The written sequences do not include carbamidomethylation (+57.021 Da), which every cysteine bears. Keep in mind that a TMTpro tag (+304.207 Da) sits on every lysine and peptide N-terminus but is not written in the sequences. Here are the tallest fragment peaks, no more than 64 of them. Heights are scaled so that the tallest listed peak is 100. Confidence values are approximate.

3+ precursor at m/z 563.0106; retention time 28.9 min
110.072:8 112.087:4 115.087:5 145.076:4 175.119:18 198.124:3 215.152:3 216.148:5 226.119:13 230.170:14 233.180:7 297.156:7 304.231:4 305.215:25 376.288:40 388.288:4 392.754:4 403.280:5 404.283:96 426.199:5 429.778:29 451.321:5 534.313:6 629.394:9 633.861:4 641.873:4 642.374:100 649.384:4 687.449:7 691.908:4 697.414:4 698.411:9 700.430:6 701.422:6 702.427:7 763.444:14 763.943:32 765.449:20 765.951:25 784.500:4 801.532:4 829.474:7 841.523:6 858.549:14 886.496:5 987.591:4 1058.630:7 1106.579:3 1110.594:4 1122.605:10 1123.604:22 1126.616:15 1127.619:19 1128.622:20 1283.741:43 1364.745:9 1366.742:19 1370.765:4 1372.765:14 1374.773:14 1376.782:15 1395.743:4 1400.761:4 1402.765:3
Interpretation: VPQAEGPPKR [99%]
Calculated mass: 1686.0074 Da
Matched intensity: 55%
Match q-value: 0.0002
Identified fragments: 175.119 [y1], 801.532 [y4], 858.549 [y5], 429.778 [y5 2+], 987.591 [y6], 1058.630 [y7], 1283.741 [y9], 642.374 [y9 2+], 404.283 [b1], 629.394 [b3], 700.430 [b4], 829.474 [b5], 886.496 [b6], 687.449 [y3-NH3], 784.500 [y4-NH3], 392.754 [y4-NH3 2+], 841.523 [y5-NH3], 633.861 [y9-NH3 2+], 376.288 [a1], 198.124 [int. PQ-CO], 226.119 [int. PQ], 297.156 [int. PQA], 426.199 [int. PQAE], 112.087 [R-NH3 immonium], 305.215 [tag ion]

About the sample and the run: Conditions of this sample: organism: Homo sapiens; influenza A virus; strain: A549; material: cells; fraction: F14. Digested with trypsin. MS2 fragmentation method: HCD.